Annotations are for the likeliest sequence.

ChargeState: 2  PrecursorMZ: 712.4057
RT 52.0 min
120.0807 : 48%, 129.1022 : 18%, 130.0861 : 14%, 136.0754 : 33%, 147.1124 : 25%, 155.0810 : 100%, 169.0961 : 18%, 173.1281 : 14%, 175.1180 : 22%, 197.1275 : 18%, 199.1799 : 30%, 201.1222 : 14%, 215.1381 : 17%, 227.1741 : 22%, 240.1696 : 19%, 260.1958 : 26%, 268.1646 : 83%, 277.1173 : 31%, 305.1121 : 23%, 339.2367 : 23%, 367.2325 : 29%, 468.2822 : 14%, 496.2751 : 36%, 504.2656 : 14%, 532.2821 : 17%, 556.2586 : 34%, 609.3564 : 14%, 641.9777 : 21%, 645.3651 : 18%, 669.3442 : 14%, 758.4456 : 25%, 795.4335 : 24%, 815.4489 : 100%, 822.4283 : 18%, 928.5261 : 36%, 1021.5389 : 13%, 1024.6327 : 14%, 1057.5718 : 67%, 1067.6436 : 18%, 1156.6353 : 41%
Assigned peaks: [(147.1124, "y1 +K"), (260.1958, "y2 +L"), (504.2656, "y4 +ED"), (815.4489, "y7 +PTL"), (928.5261, "y8 +L"), (1057.5718, "y9 +E"), (1156.6353, "y10 +V"), (155.0810, "b2 +PG"), (268.1646, "b3 +I"), (367.2325, "b4 +V"), (496.2751, "b5 +E"), (609.3564, "b6 +L"), (129.1022, "y1-H2O"), (130.0861, "y1-NH3"), (240.1696, "a3"), (339.2367, "a4"), (468.2822, "a5"), (197.1275, "internal TL-H2O"), (215.1381, "internal TL"), (556.2586, "internal PTLED"), (669.3442, "internal PTLEDL")]
Possible identities: {"PGIVELPTLEDLK": 0.99}
Modified residues: none | Chemical formula: C65H110N14O21 | Monoisotopic mass: 1422.7970 Da | Error: -0.1 ppm | Bonds covered: 8 of 12 | Measured neutral mass: 1422.797 Da | Order not fixed by the main ion series: P1-G2, P7-L9, E10-D11

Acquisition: The sample analysed here came from Canis lupus lupus. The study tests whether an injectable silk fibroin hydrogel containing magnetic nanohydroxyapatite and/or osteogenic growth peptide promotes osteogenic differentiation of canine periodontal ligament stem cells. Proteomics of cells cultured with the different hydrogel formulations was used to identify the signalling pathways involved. Recorded for this sample: material: periodontal ligament stem cells. Digestion protease: trypsin. Instrument of acquisition: Q Exactive.